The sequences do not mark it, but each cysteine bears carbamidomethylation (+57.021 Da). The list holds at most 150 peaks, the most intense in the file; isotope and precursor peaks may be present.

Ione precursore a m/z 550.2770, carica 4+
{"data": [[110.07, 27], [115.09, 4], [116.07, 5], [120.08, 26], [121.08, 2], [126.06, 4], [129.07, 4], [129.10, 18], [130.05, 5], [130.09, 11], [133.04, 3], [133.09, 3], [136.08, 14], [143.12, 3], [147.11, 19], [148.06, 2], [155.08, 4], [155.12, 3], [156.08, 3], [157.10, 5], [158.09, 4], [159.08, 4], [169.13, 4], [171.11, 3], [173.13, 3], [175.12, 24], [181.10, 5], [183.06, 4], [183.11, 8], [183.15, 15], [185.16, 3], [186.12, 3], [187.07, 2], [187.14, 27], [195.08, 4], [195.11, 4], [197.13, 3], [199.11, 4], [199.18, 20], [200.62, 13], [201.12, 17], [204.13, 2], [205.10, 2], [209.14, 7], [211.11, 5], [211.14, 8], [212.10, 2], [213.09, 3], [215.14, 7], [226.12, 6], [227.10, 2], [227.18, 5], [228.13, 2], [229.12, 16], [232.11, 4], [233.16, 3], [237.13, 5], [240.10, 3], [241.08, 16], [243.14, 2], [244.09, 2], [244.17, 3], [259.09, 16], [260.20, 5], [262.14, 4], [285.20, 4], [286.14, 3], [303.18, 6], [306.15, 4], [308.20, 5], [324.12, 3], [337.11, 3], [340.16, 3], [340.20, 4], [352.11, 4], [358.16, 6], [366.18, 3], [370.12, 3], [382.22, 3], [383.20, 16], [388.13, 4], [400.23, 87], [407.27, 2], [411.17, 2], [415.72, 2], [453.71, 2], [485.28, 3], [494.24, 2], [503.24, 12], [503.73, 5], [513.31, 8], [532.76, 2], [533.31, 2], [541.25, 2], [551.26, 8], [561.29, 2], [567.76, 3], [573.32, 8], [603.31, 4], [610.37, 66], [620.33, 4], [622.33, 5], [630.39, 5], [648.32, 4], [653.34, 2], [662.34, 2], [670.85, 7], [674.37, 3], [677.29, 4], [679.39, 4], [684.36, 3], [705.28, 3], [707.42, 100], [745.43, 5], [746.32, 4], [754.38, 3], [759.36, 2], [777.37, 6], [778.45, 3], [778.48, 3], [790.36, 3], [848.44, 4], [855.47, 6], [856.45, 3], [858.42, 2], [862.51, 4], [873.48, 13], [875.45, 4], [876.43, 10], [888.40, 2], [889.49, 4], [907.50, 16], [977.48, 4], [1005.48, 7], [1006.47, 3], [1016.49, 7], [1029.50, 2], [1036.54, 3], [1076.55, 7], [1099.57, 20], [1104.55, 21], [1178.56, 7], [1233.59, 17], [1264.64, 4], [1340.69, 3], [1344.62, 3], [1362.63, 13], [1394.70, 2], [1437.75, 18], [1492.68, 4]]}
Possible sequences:
1. RKS[Phospho]PVEVEVEEEPPIPGAR [very likely]
Modifications: phosphorylation on S3
Formula: C92H153N26O34P
Precursor mass error: +0.4 ppm
Share of listed intensity explained: 54%
Bond coverage: 14 of 18
Observed mass: 2197.079 Da
Assigned peaks:
707.42	y7
400.23	y4
610.37	y6
175.12	y1
1104.55	b9
1233.59	b10
201.12	internal VE-CO
241.08	internal EE-H2O
383.20	y4-NH3
259.09	internal EE
229.12	internal VE
907.50	b8-H3PO4
183.15	internal PI-CO
1362.63	b11
200.62	y4^2+
503.24	b8^2+
876.43	b7
513.31	y5
211.14	internal PI
1076.55	a9
1005.48	b8
358.16	internal EVE
226.12	internal PGA
777.37	b6
303.18	y3
211.11	internal VE-H2O
308.20	internal PPI
199.11	internal EP-CO
648.32	b5
158.09	y1-NH3
620.33	a5
977.48	a8
129.07	internal GA
285.20	b2
340.20	b6-H3PO4^2+
155.08	internal PG
679.39	b6-H3PO4
195.11	internal PP
169.13	internal PV-CO
848.44	a7
388.13	internal EEE
1264.64	b11-H3PO4
370.12	internal EEE-H2O
197.13	internal PV
1344.62	b11-H2O
778.45	b7-H3PO4
533.31	internal PPIPGA
494.24	b8-H2O^2+
227.10	internal EP
858.42	b7-H2O

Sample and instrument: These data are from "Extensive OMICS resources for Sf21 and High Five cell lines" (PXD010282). Organisms in this study: Spodoptera frugiperda and Trichoplusia ni. Sample conditions: strain: Sf21; material: cells; extract: tryptic peptides, high pH reversed-phase prefractionated; method: MaxQuant Andromeda peak list, HCD FTMS. The protease used was trypsin. Fragments with a clear isotope pattern were recalculated as singly charged ions.